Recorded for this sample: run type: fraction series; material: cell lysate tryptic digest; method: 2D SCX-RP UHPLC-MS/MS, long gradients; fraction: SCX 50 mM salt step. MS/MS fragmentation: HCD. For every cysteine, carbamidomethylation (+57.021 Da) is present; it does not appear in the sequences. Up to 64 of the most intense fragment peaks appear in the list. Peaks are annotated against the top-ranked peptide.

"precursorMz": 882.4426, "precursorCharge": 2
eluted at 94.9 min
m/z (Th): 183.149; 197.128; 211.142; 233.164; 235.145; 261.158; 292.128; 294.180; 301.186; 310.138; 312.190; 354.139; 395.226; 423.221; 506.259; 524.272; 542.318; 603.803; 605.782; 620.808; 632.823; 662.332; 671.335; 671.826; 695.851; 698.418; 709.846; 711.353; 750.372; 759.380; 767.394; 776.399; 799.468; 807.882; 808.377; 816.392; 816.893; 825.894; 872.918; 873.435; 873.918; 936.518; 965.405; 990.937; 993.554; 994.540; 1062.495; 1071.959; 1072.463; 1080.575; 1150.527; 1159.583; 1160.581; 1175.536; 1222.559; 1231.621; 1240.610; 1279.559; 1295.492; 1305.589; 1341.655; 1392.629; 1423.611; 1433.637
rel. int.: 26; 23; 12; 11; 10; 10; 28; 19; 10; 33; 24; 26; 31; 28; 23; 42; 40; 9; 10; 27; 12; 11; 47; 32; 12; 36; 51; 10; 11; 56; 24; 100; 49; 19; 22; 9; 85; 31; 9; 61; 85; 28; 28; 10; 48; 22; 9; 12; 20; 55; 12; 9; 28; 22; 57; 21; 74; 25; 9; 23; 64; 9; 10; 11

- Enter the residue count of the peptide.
  Residue count: 16.

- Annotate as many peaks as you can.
  542.318 y5 | 698.418 y6 | 799.468 y7 | 936.518 y8 | 993.554 y9 | 1080.575 y10 | 1240.610 y11 | 620.808 y11(2+) | 1341.655 y12 | 671.335 y12(2+) | 776.399 y14(2+) | 310.138 b3 | 423.221 b4 | 524.272 b5 | 965.405 b9 | 1222.559 b11 | 709.846 b13(2+) | 759.380 b14(2+) | 816.893 b15(2+) | 662.332 y12-H2O(2+) | 767.394 y14-H2O(2+) | 292.128 b3-H2O | 506.259 b5-H2O | 750.372 b14-H2O(2+) | 807.882 b15-H2O(2+) | 808.377 b15-NH3(2+) | 395.226 a4 | 873.435 prec-H2O(2+) | 873.918 prec-NH3(2+) | 183.149 int(PL-CO) | 197.128 int(PV) | 211.142 int(PL) | 294.180 int(TPL-H2O) | 312.190 int(TPL)

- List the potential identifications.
  (-17.03)-QTPLTCSGHTRPVVDL - 99%

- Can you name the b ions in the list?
  b3, b4, b5, b9, b11, b13, b14 and b15.